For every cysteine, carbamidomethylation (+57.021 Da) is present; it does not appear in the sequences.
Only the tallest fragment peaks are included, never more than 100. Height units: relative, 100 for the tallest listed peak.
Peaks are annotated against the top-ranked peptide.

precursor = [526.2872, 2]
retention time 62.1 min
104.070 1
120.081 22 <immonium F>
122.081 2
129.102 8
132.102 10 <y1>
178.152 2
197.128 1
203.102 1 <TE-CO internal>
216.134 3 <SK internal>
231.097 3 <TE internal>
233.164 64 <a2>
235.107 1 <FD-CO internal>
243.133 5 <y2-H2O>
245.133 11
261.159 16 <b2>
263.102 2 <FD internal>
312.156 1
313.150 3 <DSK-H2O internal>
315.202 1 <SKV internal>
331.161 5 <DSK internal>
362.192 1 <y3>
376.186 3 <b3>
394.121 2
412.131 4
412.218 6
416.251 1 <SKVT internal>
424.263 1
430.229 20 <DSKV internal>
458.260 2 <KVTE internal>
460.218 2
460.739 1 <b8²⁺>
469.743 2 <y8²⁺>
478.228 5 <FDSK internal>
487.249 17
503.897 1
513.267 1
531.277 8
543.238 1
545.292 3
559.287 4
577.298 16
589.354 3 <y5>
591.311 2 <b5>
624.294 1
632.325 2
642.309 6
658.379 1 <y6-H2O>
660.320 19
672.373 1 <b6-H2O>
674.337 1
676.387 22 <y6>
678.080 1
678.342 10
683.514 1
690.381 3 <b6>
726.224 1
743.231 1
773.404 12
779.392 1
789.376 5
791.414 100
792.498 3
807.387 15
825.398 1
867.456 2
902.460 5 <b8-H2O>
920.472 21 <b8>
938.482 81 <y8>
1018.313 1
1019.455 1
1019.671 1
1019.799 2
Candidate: IFDSKVTEI (99%)
PTMs: none | Protein: Protein ECT2 (ECT2, Q9H8V3) | Species: Homo sapiens | Neutral mass: 1050.560 Da

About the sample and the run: Sampled organism(s): Homo sapiens. Take into account that no protease digestion was applied to these peptides. MS used: Orbitrap Fusion Lumos.